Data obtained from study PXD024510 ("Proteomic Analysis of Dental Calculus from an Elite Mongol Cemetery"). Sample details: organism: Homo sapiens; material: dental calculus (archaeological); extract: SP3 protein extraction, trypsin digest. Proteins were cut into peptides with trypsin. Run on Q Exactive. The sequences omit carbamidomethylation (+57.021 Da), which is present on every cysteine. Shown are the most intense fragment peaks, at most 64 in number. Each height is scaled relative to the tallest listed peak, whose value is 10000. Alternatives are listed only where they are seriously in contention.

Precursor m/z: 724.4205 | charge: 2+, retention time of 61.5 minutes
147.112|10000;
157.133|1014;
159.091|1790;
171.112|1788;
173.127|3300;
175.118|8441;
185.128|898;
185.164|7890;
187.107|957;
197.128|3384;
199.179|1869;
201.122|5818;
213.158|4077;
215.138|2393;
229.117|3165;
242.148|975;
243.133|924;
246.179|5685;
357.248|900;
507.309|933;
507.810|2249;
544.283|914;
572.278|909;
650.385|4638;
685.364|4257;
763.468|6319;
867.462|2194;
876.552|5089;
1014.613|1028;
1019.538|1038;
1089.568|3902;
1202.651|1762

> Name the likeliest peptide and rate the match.
VSFTHIIGYALVK, 99%

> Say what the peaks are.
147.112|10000 y1;
157.133|1014 int AL-CO;
159.091|1790 unassigned;
171.112|1788 int IG;
173.127|3300 unassigned;
175.118|8441 unassigned;
185.128|898 int AL;
185.164|7890 int LV-CO;
187.107|957 b2;
197.128|3384 unassigned;
199.179|1869 unassigned;
201.122|5818 unassigned;
213.158|4077 int LV;
215.138|2393 unassigned;
229.117|3165 unassigned;
242.148|975 unassigned;
243.133|924 unassigned;
246.179|5685 y2;
357.248|900 unassigned;
507.309|933 y9^2;
507.810|2249 unassigned;
544.283|914 a5;
572.278|909 b5;
650.385|4638 y6;
685.364|4257 b6;
763.468|6319 y7;
867.462|2194 unassigned;
876.552|5089 y8;
1014.613|1028 unassigned;
1019.538|1038 unassigned;
1089.568|3902 b10;
1202.651|1762 b11

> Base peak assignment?
The signal at m/z 147.112 corresponds to y1, namely the last residue (K), charge 1+.

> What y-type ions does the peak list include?
y1, y2, y6, y7, y8 and y9.

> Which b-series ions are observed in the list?
b2, b5, b6, b10 and b11.